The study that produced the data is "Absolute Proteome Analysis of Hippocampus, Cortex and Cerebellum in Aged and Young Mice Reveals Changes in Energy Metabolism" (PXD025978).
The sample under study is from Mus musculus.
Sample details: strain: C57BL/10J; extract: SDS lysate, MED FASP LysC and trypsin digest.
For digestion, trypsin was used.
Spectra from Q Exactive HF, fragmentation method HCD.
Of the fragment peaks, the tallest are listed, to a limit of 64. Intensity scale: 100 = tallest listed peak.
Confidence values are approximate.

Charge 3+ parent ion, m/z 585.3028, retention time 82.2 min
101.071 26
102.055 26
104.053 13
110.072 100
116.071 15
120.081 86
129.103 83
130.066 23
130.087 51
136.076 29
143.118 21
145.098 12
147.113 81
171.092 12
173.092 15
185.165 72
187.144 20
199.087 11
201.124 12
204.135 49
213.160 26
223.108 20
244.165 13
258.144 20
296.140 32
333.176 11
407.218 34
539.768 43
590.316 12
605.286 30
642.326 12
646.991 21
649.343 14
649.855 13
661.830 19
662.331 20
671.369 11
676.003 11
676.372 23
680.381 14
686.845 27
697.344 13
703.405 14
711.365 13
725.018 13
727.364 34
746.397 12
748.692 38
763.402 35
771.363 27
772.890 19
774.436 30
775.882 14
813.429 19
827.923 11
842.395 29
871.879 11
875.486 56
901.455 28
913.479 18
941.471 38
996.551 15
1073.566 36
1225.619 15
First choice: ARGDLEEAVHMLVEGK (99%)
Modifications: none | Molecular formula: C74H124N22O25S | Bonds covered: 10 of 15 | Taxon: Mus musculus | Neutral mass: 1752.887 Da | Order not fixed by the main ion series: A1-E6
Explained peaks: imm E = 102.055, imm M = 104.053, imm H = 110.072, y1-H2O = 129.103, y1-NH3 = 130.087, y1 = 147.113, y2 = 204.135, y3 = 333.176, y7++ = 407.218, b10++ = 539.768, b11++ = 605.286, b6 = 642.326, b12++ = 661.830, b12++ 13C = 662.331, y6 = 676.372, b13++ = 711.365, b7 = 771.363, b14++ = 775.882, y7 = 813.429, b8 = 842.395, a9 = 913.479, b9 = 941.471